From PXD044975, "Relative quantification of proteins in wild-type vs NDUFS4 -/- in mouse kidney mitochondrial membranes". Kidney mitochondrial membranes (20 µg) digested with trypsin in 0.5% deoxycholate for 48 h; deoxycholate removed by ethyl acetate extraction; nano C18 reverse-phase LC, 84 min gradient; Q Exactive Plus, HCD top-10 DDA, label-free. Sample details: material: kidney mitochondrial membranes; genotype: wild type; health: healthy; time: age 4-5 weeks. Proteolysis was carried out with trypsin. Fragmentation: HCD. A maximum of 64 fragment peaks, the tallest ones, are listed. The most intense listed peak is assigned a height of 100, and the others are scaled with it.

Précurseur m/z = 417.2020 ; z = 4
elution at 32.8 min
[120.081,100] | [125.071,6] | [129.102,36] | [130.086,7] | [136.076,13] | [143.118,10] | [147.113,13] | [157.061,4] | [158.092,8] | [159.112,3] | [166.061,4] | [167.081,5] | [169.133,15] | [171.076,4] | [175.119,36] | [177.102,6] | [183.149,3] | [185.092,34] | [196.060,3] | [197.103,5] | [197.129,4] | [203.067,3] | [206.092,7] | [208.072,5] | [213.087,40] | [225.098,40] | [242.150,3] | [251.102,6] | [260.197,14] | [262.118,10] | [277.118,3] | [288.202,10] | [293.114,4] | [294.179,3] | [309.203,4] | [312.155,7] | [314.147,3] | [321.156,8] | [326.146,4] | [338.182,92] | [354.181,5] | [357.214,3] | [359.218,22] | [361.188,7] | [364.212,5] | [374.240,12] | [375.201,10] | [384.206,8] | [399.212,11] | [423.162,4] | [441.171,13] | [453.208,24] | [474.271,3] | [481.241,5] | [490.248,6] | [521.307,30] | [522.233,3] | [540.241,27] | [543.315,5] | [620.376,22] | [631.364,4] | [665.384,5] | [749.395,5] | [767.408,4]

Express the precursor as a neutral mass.
The neutral mass is 1664.779 Da, from (m/z − 1.00728) × 4.

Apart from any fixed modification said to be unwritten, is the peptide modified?
Modifications to report: none.

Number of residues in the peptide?
Residue count: 14.

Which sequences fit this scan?
SHTDVKVPDFSDYR - very high

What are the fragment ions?
immonium F 120.081, y2 338.182, b2 225.098, int. PD 213.087, y1 175.119, int. PD-CO 185.092, b5 540.241, y3 453.208, int. VP-CO 169.133, b4 441.171, immonium Y 136.076, b7-H2O++ 375.201, y2-NH3 321.156, y1-NH3 158.092, b7++ 384.206, int. VPD 312.155, b9++ 490.248, a2 197.103, b7-H2O 749.395, y12+++ 481.241, b7 767.408, b4-H2O 423.162, int. VP 197.129, b3 326.146, int. SD 203.067, b5-H2O 522.233